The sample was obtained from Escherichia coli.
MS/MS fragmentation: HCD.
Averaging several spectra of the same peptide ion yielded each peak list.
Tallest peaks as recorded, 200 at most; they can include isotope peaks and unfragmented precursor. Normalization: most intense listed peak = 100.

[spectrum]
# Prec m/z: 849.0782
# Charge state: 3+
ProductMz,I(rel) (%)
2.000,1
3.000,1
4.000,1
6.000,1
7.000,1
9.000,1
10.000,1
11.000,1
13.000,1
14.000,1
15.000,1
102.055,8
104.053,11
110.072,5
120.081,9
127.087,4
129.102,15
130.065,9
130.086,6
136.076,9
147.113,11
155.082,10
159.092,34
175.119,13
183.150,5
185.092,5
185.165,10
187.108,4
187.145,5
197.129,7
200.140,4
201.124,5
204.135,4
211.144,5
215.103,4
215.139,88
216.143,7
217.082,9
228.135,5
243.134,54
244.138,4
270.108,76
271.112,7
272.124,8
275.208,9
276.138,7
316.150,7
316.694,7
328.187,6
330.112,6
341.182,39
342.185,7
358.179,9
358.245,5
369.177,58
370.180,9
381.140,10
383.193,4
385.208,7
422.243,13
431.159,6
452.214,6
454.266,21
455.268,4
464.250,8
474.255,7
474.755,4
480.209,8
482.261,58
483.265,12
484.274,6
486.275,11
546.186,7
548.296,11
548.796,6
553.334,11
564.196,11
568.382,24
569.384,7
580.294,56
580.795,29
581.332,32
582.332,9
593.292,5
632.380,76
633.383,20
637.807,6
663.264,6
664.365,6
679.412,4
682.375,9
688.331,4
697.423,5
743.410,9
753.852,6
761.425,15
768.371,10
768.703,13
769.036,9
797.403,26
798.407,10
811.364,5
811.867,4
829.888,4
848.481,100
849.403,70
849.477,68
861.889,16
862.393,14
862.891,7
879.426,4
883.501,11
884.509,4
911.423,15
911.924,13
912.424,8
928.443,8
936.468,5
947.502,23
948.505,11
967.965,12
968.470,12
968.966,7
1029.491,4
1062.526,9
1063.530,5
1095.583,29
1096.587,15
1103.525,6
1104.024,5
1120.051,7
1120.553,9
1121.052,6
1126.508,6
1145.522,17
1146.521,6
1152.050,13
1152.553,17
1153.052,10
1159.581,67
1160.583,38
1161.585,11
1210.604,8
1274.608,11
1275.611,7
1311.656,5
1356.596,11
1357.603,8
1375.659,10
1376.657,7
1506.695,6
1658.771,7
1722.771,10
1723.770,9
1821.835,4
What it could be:
- IEPGDVLVTDMTDPDWEPIM(ox)KK [0.99]
Modified residues: oxidation on M20; Chemical formula: C112H177N25O38S2; Calculated mass: 2544.2128 Da; Bonds covered: 17 of 21; From protein: Phosphoenolpyruvate synthase (ppsA, P23538); Residues: 386-407
Peak identities: 102.055 [immonium E] | 104.053 [immonium M] | 127.087 [PG-CO internal] | 129.102 [y1-H2O] | 130.086 [y1-NH3] | 147.113 [y1] | 155.082 [PG internal] | 159.092 [immonium W] | 183.150 [PI-CO internal] | 187.108 [DV-CO internal] | 201.124 [VT internal] | 211.144 [PI internal] | 215.103 [DV internal] | 215.139 [a2] | 216.143 [a2 iso1] | 217.082 [TD internal] | 243.134 [b2] | 244.138 [b2 iso1] | 270.108 [PGD internal] | 271.112 [PGD internal iso1] | 272.124 [GDV internal] | 275.208 [y2] | 276.138 [M(ox)K internal] | 316.150 [VTD internal] | 316.694 [y5 2+] | 328.187 [DVL internal] | 358.179 [PIM(ox) internal] | 358.245 [y3-CH4SO] | 369.177 [PGDV internal] | 370.180 [PGDV internal iso1] | 385.208 [GDVL internal] | 422.243 [y3] | 431.159 [DWE internal] | 474.255 [y7 2+] | 474.755 [y7 2+ iso1] | 482.261 [PGDVL internal] | 483.265 [PGDVL internal iso1] | 484.274 [PGDVL internal iso2] | 486.275 [PIM(ox)K internal] | 548.296 [y9-CH4SO 2+] | 548.796 [y9-CH4SO 2+ iso1] | 568.382 [y5-CH4SO] | 569.384 [y5-CH4SO iso1] | 580.294 [y9 2+] | 580.795 [y9 2+ iso1] | 581.332 [PGDVLV internal] | 582.332 [PGDVLV internal iso1] | 593.292 [b6-H2O] | 632.380 [y5] | 633.383 [y5 iso1] | 637.807 [y10 2+] | 688.331 [y11 2+] | 697.423 [y6-CH4SO] | 743.410 [y6-H2O] | 753.852 [y12 2+] | 761.425 [y6] | 768.371 [y20 3+] | 768.703 [y20 3+ iso1] | 769.036 [y20 3+ iso2] | 811.364 [y13 2+] | 811.867 [y13 2+ iso1] | 829.888 [y14-CH4SO 2+] | 861.889 [y14 2+] | 862.393 [y14 2+ iso1] | 862.891 [y14 2+ iso2] | 879.426 [y15-CH4SO 2+] | 883.501 [y7-CH4SO] | 884.509 [y7-CH4SO iso1] | 911.423 [y15 2+] | 911.924 [y15 2+ iso1] | 912.424 [y15 2+ iso2] | 947.502 [y7] | 948.505 [y7 iso1] | 967.965 [y16 2+] | 968.470 [y16 2+ iso1] | 968.966 [y16 2+ iso2] | 1062.526 [y8] | 1063.530 [y8 iso1] | 1095.583 [y9-CH4SO] | 1096.587 [y9-CH4SO iso1] | 1103.525 [y19 2+] | 1104.024 [y19 2+ iso1] | 1120.051 [y20-CH4SO 2+] | 1120.553 [y20-CH4SO 2+ iso1] | 1121.052 [y20-CH4SO 2+ iso2] | 1152.050 [y20 2+] | 1152.553 [y20 2+ iso1] | 1153.052 [y20 2+ iso2] | 1159.581 [y9] | 1160.583 [y9 iso1] | 1161.585 [y9 iso2] | 1210.604 [y10-CH4SO] | 1274.608 [y10] | 1275.611 [y10 iso1] | 1311.656 [y11-CH4SO] | 1375.659 [y11] | 1376.657 [y11 iso1] | 1506.695 [y12] | 1658.771 [y14-CH4SO] | 1722.771 [y14] | 1723.770 [y14 iso1] | 1821.835 [y15]